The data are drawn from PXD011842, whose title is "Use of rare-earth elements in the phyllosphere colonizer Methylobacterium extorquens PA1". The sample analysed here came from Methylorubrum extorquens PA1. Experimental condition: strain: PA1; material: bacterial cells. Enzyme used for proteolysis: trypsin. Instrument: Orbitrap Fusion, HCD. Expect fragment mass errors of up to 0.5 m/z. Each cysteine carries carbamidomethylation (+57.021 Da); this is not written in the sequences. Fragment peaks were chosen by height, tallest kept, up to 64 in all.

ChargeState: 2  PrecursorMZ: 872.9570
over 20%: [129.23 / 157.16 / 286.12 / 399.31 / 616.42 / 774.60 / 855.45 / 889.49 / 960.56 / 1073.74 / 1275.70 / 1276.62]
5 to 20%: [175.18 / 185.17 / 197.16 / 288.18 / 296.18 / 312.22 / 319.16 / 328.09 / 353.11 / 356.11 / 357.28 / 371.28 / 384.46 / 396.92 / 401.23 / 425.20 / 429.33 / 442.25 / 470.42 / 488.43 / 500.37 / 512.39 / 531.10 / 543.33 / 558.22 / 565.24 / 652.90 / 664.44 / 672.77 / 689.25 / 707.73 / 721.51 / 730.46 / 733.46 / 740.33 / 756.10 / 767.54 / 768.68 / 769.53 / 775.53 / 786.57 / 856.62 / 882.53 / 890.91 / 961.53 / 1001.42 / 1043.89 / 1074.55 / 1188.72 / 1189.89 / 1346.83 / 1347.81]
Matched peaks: 960.56 is y9+ | 286.12 is b3+ | 157.16 is b2+ | 774.60 is y7+ | 889.49 is y8+ | 1275.70 is y12+ | 129.23 is a2+ | 1073.74 is y10+ | 616.42 is y5+ | 1276.62 is y12+ iso1 | 399.31 is b4+ | 488.43 is y4+ | 775.53 is y7+ iso1 | 442.25 is a5+ | 961.53 is y9+ iso1 | 401.23 is y3+ | 470.42 is b5+ | 1346.83 is y13+ | 1188.72 is y11+ | 175.18 is y1+ | 288.18 is y2+ | 1347.81 is y13+ iso1 | 1074.55 is y10+ iso1 | 371.28 is a4+ | 767.54 is b8-H2O+ | 1189.89 is y11+ iso1 | 730.46 is y14++
Likeliest peptide: GVEIASDIADGTQSLIR (prob. 99%)
Monoisotopic mass: 1743.9003 Da; Precursor error: -0.5 ppm; Bond coverage: 14 of 16; Measured neutral mass: 1743.899 Da